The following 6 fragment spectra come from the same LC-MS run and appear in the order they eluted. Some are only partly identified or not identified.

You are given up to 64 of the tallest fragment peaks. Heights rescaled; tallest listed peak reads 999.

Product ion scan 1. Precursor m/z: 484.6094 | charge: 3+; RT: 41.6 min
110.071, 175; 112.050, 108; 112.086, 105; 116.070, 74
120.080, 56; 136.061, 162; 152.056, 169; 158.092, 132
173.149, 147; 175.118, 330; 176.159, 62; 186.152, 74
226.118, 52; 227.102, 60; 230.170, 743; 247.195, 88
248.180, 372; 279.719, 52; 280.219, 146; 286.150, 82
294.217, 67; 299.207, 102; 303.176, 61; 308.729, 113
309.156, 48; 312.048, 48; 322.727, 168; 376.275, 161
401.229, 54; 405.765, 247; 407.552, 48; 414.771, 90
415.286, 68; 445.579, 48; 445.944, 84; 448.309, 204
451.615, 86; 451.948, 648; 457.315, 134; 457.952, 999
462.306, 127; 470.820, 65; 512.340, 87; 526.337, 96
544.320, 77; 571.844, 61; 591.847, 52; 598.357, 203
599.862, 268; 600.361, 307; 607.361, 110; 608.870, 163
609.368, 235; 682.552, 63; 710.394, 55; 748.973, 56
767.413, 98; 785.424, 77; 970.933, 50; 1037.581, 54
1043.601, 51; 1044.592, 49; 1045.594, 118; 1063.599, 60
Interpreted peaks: 175.118 -> y1; 303.176 -> y2; 544.320 -> y4; 294.217 -> b1++; 322.727 -> b2++; 158.092 -> y1-NH3; 286.150 -> y2-NH3; 710.394 -> y6-H3PO4; 767.413 -> y7-H3PO4; 405.765 -> b4-H3PO4++; 462.306 -> b5-H3PO4++; 526.337 -> b6-H3PO4++; 451.948 -> p-H3PO4+++; 112.086 -> immonium R-NH3; 230.170 -> cleaved tag
Peptide call: [+229.1629]-K[+229.1629]GPS[+79.9663]LQQR
Match confidence: 99%
Formula: C54[13C]8H109N16[15N]2O19P | Share of listed intensity explained: 33% | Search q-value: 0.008

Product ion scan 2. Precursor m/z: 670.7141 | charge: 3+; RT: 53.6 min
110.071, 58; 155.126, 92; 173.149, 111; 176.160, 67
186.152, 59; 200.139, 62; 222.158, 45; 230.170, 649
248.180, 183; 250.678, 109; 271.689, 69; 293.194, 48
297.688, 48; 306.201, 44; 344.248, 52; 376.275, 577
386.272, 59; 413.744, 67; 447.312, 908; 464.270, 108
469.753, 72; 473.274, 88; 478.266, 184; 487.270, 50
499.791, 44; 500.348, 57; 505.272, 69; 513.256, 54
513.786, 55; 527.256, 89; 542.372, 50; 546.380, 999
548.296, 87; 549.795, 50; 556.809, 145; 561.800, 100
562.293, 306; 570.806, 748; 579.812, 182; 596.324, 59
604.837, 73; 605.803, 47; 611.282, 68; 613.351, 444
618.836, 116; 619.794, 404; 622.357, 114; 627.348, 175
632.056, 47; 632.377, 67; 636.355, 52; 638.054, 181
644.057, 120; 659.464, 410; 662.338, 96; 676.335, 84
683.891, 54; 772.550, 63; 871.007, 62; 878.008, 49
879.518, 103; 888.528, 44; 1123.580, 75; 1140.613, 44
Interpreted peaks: 376.275 -> y1; 447.312 -> y2; 546.380 -> y3; 659.464 -> y4; 772.550 -> y5; 386.272 -> b1; 542.372 -> b2; 271.689 -> b2++; 527.256 -> b7++; 619.794 -> b9++; 676.335 -> b10++; 306.201 -> b3-H3PO4++; 413.744 -> b6-H3PO4++; 478.266 -> b7-H3PO4++; 513.786 -> b8-H3PO4++; 1140.613 -> b9-H3PO4; 570.806 -> b9-H3PO4++; 611.282 -> b9-NH3++; 627.348 -> b10-H3PO4++; 683.891 -> b11-H3PO4++; 638.054 -> p-H3PO4+++; 230.170 -> cleaved tag
Peptide call: [+229.1629]-RRS[+79.9663]GASEANLIVAK[+229.1629]
Match confidence: 98%
Formula: C77[13C]8H151N24[15N]2O27P | Share of listed intensity explained: 60%

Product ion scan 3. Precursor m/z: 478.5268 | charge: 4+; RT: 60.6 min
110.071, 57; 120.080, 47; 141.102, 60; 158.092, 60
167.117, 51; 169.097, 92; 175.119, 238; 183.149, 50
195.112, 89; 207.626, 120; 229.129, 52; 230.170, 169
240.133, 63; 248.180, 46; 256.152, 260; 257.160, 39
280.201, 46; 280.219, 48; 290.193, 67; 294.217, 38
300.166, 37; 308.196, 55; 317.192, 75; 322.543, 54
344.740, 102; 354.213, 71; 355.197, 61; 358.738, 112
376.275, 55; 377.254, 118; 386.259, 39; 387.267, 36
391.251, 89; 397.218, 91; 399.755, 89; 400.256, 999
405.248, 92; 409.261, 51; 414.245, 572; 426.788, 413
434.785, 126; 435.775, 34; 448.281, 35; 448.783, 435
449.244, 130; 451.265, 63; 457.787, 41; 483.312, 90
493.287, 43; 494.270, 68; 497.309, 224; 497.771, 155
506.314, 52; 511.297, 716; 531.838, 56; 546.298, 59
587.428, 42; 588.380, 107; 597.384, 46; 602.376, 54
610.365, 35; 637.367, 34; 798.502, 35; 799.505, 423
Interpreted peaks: 175.119 -> y1; 317.192 -> y3; 414.245 -> y4; 207.626 -> y4++; 511.297 -> y5; 256.152 -> y5++; 610.365 -> y6; 587.428 -> b1; 294.217 -> b1++; 358.738 -> b2++; 449.244 -> b3++; 497.771 -> b4++; 546.298 -> b5++; 158.092 -> y1-NH3; 229.129 -> y2-NH3; 300.166 -> y3-NH3; 397.218 -> y4-NH3; 494.270 -> y5-NH3; 799.505 -> b3-H3PO4; 400.256 -> b3-H3PO4++; 448.783 -> b4-H3PO4++; 497.309 -> b5-H3PO4++; 602.376 -> b7-H3PO4++; 141.102 -> int PA-CO; 167.117 -> int PP-CO; 169.097 -> int PA; 195.112 -> int PP; 240.133 -> int PAA; 308.196 -> int PPL; 405.248 -> int PPPL; 230.170 -> cleaved tag
Peptide call: [+229.1629]-K[+229.1629]ET[+79.9663]PPPLVPPAAR
Match confidence: 99%
Formula: C79[13C]8H146N19[15N]2O24P | Share of listed intensity explained: 71% | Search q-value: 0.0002

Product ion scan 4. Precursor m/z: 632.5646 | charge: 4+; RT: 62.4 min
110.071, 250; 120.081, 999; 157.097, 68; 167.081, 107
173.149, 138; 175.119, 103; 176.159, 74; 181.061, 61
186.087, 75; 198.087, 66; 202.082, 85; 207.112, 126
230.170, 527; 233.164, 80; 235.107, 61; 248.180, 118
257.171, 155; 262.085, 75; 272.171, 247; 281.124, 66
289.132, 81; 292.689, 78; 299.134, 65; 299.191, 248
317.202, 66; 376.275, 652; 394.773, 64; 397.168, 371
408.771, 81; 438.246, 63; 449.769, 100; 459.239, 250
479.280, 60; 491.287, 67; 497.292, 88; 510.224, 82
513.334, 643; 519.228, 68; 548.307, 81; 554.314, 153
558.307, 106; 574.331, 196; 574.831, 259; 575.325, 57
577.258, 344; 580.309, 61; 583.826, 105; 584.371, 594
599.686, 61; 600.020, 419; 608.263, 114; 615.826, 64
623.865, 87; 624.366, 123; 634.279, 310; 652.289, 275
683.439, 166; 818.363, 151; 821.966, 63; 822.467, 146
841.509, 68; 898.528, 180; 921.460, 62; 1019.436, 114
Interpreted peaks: 376.275 -> y1; 513.334 -> y2; 257.171 -> y2++; 584.371 -> y3; 292.689 -> y3++; 683.439 -> y4; 841.509 -> y6; 898.528 -> y7; 449.769 -> y7++; 580.309 -> y9++; 615.826 -> y10++; 397.168 -> b1; 652.289 -> b4; 548.307 -> y9-CH4SO++; 583.826 -> y10-CH4SO++; 497.292 -> b3-H3PO4; 577.258 -> b3-H2O; 554.314 -> b4-H3PO4; 634.279 -> b4-H2O; 818.363 -> b6-H2O; 1019.436 -> b8-H2O; 186.087 -> int AN; 202.082 -> int SN; 207.112 -> int SF-CO; 235.107 -> int SF; 262.085 -> int NM[+15.9949]; 281.124 -> int PSN-H2O; 299.134 -> int PSN; 110.071 -> immonium H; 120.081 -> immonium F; 230.170 -> cleaved tag
Peptide call: [+229.1629]-S[+79.9663]PTGPSNSFLANM[+15.9949]GGTVAHK[+229.1629]
Match confidence: 98%
Formula: C100[13C]8H174N27[15N]2O36PS | Share of listed intensity explained: 65% | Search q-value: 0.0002

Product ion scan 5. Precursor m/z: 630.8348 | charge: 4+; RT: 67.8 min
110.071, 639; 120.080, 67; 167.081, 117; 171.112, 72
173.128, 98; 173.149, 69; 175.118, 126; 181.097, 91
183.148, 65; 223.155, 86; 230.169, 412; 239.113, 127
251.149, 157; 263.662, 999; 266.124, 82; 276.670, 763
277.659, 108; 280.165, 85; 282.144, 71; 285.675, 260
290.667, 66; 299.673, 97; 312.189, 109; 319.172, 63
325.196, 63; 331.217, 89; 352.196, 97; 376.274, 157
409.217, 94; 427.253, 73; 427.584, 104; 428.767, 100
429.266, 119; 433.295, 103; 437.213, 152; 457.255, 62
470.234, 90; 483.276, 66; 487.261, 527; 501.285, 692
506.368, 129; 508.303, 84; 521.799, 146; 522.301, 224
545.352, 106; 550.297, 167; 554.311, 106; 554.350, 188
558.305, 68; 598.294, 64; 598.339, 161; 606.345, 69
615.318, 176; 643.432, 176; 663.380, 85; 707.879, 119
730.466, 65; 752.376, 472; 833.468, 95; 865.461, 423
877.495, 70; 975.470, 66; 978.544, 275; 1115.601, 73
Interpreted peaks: 175.118 -> y1; 319.172 -> y3; 487.261 -> y5; 615.318 -> y6; 752.376 -> y7; 865.461 -> y8; 978.544 -> y9; 1115.601 -> y10; 558.305 -> y10++; 707.879 -> y13++; 331.217 -> b1; 470.234 -> y5-NH3; 598.294 -> y6-NH3; 501.285 -> b3-H3PO4; 598.339 -> b4-H3PO4; 975.470 -> b7-H2O; 606.345 -> p-H3PO4++++; 312.189 -> int IPT; 352.196 -> int THL; 437.213 -> int PTTH; 550.297 -> int PTTHL; 663.380 -> int PTTHLI; 110.071 -> immonium H; 230.169 -> cleaved tag
Peptide call: [+229.1629]-TTS[+79.9663]PPLSIPTTHLIHQPAGSR
Match confidence: 60%
Other contenders: [+229.1629]-TT[+79.9663]SPPLSIPTTHLIHQPAGSR [35%]

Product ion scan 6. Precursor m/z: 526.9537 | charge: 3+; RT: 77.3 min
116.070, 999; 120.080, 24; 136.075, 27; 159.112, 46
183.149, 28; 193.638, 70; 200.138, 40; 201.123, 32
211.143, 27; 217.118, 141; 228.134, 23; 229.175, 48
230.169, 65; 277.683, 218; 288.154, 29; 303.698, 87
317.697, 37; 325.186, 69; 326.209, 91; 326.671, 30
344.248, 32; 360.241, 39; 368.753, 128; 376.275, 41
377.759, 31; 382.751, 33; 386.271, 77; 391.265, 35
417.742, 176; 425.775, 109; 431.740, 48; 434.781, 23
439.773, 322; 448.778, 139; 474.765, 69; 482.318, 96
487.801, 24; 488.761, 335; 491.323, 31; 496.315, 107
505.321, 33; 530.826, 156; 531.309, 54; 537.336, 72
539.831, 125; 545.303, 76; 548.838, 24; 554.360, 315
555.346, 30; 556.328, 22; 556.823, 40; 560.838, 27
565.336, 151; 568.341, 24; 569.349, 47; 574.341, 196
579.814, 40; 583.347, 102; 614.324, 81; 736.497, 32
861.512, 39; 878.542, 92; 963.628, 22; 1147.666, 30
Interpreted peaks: 116.070 -> y1; 217.118 -> y2; 386.271 -> b1; 193.638 -> b1++; 326.671 -> b3++; 431.740 -> b5++; 488.761 -> b6++; 545.303 -> b7++; 554.360 -> b3-H3PO4; 277.683 -> b3-H3PO4++; 326.209 -> b4-H3PO4++; 382.751 -> b5-H3PO4++; 878.542 -> b6-H3PO4; 439.773 -> b6-H3PO4++; 496.315 -> b7-H3PO4++; 539.831 -> b8-H3PO4++; 579.814 -> b8-H2O++; 583.347 -> b9-H3PO4++; 183.149 -> int PL-CO; 200.138 -> int LN-CO; 201.123 -> int LS; 211.143 -> int PL; 228.134 -> int LN; 288.154 -> int LSS; 325.186 -> int PLN; 230.169 -> cleaved tag
Peptide call: [+229.1629]-RVS[+79.9663]PLNLSSVTP
Match confidence: 99%
Formula: C63[13C]4H117N17[15N]O23P | Share of listed intensity explained: 60%

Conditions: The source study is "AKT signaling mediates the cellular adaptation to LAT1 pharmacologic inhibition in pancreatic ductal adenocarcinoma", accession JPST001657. The biological source of the sample is Homo sapiens. Protease for the digest: trypsin. Spectrometer: Q Exactive.